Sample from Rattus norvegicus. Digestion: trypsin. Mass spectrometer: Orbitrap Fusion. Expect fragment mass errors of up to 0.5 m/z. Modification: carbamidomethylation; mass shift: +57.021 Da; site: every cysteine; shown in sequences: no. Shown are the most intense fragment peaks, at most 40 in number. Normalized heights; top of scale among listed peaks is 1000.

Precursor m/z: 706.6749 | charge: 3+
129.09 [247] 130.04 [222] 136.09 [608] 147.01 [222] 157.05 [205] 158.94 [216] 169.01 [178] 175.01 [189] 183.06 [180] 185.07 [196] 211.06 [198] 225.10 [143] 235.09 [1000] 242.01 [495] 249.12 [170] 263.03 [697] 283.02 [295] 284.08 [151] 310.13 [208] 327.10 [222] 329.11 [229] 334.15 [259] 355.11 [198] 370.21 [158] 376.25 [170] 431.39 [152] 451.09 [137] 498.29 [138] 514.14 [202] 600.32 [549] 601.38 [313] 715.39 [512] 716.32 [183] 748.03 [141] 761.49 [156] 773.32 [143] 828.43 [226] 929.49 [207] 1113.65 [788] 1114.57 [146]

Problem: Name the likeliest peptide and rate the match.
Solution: DFASPANSQSPSTLDSALGPR (99%)

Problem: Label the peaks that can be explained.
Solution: y1-H2O 157.05, y1 175.01, b4++ 211.06, a2 235.09, b2 263.03, y3 329.11, b3 334.15, y6 600.32, y7 715.39, y7 13C 716.32, b8-NH3 773.32, y8 828.43, y9 929.49, y11 1113.65, y11 13C 1114.57

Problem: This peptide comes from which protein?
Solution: 5-azacytidine induced gene 1 (Predicted), isoform CRA_a (Cep131, A6HLA8), residues 135 to 155.

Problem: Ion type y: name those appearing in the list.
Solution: y1, y3, y6, y7, y8, y9 and y11.

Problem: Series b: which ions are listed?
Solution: b2, b3 and b4.

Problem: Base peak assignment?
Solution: You are looking at a2 at m/z 235.09, which corresponds to the first 2 residues (DF), charge 1+, minus CO.